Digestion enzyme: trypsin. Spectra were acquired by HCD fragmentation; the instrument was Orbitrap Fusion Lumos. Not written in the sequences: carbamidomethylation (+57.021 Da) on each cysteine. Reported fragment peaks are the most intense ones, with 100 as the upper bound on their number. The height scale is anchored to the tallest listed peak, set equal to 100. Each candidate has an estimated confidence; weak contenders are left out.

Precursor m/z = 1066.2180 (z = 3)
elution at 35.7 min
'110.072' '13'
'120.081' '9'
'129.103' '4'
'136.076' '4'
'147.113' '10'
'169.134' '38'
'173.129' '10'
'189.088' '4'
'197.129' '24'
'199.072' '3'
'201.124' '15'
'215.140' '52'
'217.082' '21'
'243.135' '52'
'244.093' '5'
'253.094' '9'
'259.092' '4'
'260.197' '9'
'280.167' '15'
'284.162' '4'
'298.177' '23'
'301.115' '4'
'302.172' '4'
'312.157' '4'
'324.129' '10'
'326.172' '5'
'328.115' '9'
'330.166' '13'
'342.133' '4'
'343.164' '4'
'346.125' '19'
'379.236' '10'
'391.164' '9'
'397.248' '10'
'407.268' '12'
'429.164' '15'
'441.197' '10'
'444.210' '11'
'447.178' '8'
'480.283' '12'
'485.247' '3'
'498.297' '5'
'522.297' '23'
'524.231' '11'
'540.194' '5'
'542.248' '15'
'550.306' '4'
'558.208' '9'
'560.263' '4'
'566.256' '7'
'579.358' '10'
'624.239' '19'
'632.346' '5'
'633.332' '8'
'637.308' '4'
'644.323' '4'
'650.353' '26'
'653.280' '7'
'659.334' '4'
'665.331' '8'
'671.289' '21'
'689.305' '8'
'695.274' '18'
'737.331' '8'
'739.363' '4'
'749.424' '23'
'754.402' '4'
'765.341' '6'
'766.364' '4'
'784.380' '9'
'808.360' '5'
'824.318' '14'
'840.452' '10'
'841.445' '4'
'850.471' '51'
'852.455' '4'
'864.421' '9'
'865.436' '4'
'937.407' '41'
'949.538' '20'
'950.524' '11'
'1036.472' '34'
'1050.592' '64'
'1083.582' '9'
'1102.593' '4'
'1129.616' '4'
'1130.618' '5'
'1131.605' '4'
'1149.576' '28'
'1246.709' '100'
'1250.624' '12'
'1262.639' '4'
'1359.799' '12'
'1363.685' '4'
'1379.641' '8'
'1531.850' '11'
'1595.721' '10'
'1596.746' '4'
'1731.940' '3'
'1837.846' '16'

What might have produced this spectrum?
LESEETIVLEAHDAQGDIPVTVTVQDFLK
Posterior probability: 95%
Competing matches: none

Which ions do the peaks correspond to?
110.072 [immonium H], 120.081 [immonium F], 129.103 [y1-H2O], 147.113 [y1], 169.134 [int PV-CO], 173.129 [int VT-CO], 189.088 [int ES-CO], 197.129 [int PV], 199.072 [int ES-H2O], 201.124 [int VT], 215.140 [a2], 217.082 [int ES], 243.135 [b2], 244.093 [int QD], 253.094 [int HD], 259.092 [int EE], 260.197 [y2], 280.167 [int PVT-H2O], 298.177 [int PVT], 301.115 [int QGD], 302.172 [a3], 312.157 [b3-H2O], 324.129 [int AHD], 326.172 [int DIP], 328.115 [int ESE-H2O], 330.166 [b3], 343.164 [int VQD], 346.125 [int ESE], 391.164 [int QDF], 397.248 [int PVTV], 407.268 [y3], 441.197 [b4-H2O], 444.210 [int TVQD], 498.297 [int PVTVT], 522.297 [y4], 632.346 [y5-H2O], 633.332 [y5-NH3], 650.353 [y5], 671.289 [b6-H2O], 689.305 [b6], 749.424 [y6], 784.380 [b7-H2O], 850.471 [y7], 949.538 [y8], 1050.592 [y9], 1246.709 [y11], 1359.799 [y12], 1531.850 [y14], 1837.846 [b17]

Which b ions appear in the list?
b2, b3, b6 and b17.

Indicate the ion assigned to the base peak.
m/z 1246.709, ion y11, the last 11 residues (PVTVTVQDFLK), charge 1+.

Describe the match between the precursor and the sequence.
+4.2 ppm, based on a calculated m/z of 1066.2135.

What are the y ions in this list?
y1, y2, y3, y4, y5, y6, y7, y8, y9, y11, y12 and y14.